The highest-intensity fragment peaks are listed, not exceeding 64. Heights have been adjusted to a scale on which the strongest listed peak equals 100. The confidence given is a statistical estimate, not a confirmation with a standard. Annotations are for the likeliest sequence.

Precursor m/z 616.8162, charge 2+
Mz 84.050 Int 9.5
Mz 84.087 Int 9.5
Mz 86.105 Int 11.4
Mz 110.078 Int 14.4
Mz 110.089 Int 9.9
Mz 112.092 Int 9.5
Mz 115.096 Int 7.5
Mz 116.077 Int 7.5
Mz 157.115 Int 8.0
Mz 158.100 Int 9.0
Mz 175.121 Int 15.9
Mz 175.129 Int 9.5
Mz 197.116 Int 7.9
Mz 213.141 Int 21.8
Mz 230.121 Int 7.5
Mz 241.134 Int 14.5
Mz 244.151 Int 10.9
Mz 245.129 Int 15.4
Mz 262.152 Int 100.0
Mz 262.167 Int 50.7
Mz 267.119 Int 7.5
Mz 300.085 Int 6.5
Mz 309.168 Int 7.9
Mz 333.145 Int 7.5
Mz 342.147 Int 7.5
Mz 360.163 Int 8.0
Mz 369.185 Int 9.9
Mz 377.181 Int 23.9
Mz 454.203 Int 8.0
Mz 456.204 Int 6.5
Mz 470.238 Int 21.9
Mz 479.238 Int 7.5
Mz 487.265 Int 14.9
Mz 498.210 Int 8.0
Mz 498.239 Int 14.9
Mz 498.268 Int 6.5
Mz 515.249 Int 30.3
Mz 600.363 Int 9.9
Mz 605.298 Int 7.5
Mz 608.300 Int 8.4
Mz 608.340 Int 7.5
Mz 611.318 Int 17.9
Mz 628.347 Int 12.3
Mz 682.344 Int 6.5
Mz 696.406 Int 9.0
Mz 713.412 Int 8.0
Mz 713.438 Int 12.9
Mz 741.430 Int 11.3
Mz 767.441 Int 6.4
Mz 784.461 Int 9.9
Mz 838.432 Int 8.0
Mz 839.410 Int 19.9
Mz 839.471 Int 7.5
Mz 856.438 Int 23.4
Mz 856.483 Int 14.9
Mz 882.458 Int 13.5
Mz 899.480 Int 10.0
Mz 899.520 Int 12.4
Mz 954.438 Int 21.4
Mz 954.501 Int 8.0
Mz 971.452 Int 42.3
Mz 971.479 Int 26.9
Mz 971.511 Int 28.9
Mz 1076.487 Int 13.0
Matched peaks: 175.121 is y1; 241.134 is b2-NH3; 245.129 is y2-NH3; 262.152 is y2; 369.185 is b3-NH3; 377.181 is y3; 479.238 is y8-H2O(2+); 487.265 is a4; 498.239 is b4-NH3; 515.249 is b4; 605.298 is y5; 608.300 is p-NH3(2+); 611.318 is b5-NH3; 628.347 is b5; 713.438 is a6; 741.430 is b6; 838.432 is b7-H2O; 839.410 is b7-NH3; 856.438 is b7; 954.438 is b8-NH3; 971.479 is b8
Best candidate: RTQELLDDSR 99%
Monoisotopic mass: 1231.6157 Da | Explained intensity: 45% | Backbone bonds with an ion: 6 of 9 | Measured neutral mass: 1231.618 Da

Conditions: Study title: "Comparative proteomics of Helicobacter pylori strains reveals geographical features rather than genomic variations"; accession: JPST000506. Experimental condition: organism: Helicobacter pylori. The proteins underwent trypsin digestion.